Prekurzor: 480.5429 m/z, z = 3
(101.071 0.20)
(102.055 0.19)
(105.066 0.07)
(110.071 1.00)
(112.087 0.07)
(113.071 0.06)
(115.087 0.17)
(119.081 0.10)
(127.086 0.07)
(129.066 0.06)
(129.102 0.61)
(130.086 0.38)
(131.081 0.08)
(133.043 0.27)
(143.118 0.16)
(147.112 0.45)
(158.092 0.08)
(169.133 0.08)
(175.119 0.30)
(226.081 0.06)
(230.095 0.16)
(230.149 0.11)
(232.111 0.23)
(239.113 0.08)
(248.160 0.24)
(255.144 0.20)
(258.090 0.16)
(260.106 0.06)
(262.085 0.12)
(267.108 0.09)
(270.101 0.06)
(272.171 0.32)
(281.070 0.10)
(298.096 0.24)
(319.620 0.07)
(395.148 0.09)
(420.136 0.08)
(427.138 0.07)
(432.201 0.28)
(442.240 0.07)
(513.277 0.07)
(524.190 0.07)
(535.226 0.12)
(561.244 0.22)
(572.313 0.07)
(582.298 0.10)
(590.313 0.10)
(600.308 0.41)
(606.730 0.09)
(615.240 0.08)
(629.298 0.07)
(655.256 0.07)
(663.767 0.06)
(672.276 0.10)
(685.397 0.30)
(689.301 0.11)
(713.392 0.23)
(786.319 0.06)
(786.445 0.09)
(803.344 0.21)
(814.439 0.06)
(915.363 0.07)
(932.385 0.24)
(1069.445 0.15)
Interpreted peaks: 175.119 (y1), 272.171 (y2), 432.201 (y3), 561.244 (y4), 689.301 (y5), 803.344 (y6), 932.385 (y7), 1069.445 (y8), 535.226 (y8 2+), 615.240 (y9 2+), 663.767 (y10 2+), 158.092 (y1-NH3), 255.144 (y2-NH3), 672.276 (y5-NH3), 786.319 (y6-NH3), 915.363 (y7-NH3), 606.730 (y9-NH3 2+), 655.256 (y10-NH3 2+), 395.148 (internal-PC(cam)H), 427.138 (internal-C(cam)HE), 524.190 (internal-PC(cam)HE), 101.071 (imm Q), 102.055 (imm E), 110.071 (imm H), 112.087 (imm R-NH3), 133.043 (imm C(cam))
Rank 1: LPC(cam)HENQEC(cam)PR (confidence 0.99)
Mods: carbamidomethylation on C3 and carbamidomethylation on C9
Elemental formula: C57H90N20O20S2
Calculated mass: 1438.6082 Da
Explained intensity: 45%
Backbone bonds with an ion: 10 of 10
Taxon: Rattus norvegicus
Observed mass: 1438.607 Da
Residues whose order the peaks leave open: none

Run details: Derived from Rattus norvegicus. Conditions of this sample: method: nanoLC-MS/MS, data-dependent acquisition, label-free. Digested with trypsin.